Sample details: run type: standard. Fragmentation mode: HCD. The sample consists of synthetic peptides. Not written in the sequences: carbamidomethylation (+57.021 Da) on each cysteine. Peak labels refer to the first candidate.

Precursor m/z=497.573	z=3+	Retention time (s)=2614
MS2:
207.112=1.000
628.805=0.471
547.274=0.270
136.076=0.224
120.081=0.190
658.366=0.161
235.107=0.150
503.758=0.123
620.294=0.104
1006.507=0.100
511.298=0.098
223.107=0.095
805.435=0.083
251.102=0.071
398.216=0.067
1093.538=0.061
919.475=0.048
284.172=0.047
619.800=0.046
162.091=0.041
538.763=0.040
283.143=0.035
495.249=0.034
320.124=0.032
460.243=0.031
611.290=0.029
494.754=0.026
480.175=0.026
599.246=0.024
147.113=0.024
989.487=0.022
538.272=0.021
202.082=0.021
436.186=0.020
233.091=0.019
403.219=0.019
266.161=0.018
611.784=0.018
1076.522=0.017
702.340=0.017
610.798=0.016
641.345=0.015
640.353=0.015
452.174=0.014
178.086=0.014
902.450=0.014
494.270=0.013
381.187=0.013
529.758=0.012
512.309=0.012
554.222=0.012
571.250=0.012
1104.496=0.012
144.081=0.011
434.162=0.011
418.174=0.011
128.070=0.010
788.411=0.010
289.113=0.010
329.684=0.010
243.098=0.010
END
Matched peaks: 147.113 [y1], 284.172 [y2], 398.216 [y3], 511.298 [y4], 658.366 [y5], 329.684 [y5^2+], 805.435 [y6], 403.219 [y6^2+], 919.475 [y7], 460.243 [y7^2+], 1006.507 [y8], 503.758 [y8^2+], 1093.538 [y9], 547.274 [y9^2+], 628.805 [y10^2+], 702.340 [y11^2+], 235.107 [b2], 266.161 [y2-H2O], 381.187 [y3-NH3], 494.270 [y4-NH3], 641.345 [y5-NH3], 788.411 [y6-NH3], 902.450 [y7-NH3], 989.487 [y8-NH3], 494.754 [y8-H2O^2+], 495.249 [y8-NH3^2+], 1076.522 [y9-NH3], 538.272 [y9-H2O^2+], 538.763 [y9-NH3^2+], 619.800 [y10-H2O^2+], 620.294 [y10-NH3^2+], 554.222 [b5-H2O], 207.112 [a2], 202.082 [SN internal], 223.107 [YS-CO internal], 233.091 [YS-H2O internal], 251.102 [YS internal], 289.113 [SSN internal], 452.174 [YSSN internal], 120.081 [Imm-F], 136.076 [Imm-Y]
Proposed peptide: SFYSSNFFLNHK
Certainty: confident, 99%
Alternatives: none
Chemical formula: C71H95N17O19
Calculated monoisotopic mass: 1489.6990 Da
Share of listed intensity explained: 91%